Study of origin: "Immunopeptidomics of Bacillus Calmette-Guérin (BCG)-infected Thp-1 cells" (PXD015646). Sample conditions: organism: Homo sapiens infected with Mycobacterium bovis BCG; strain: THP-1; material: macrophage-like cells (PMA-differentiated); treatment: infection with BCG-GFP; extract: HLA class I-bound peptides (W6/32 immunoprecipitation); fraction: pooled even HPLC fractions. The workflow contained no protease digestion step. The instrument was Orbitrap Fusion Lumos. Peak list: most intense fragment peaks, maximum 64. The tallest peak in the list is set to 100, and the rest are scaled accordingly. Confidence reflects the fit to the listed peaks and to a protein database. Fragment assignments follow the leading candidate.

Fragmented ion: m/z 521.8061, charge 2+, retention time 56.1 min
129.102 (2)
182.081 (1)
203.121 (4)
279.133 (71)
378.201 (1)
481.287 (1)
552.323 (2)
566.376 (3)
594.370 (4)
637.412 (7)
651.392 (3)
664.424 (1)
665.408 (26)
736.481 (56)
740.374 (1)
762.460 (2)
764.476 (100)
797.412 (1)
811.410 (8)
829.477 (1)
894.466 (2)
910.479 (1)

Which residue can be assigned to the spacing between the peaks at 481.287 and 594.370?
The separation is 113.083, consistent with leucine or isoleucine (L/I) at residue mass 113.084.

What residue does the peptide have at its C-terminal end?
That is tyrosine (Y).

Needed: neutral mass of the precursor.
1041.598 Da, calculated as (m/z − 1.00728) × 2.

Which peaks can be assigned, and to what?
y1 +Y (182.081), y2 +P (279.133), y3 +V (378.201), b4 (481.287), b5 +I (594.370), b6 +A (665.408), b7 +V (764.476), a5 (566.376), a6 (637.412), a7 (736.481), internal-PRNIA (552.323), internal-PRNIAV (651.392)

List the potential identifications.
* LPRNIAVPY (confident, 99%)

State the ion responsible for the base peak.
It is b7 at m/z 764.476: the first 7 residues (LPRNIAV), charge 1+.

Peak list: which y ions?
y1, y2 and y3.

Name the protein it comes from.
Indoleamine 2,3-dioxygenase 1 (IDO1, P14902, Homo sapiens), residues 103 to 111.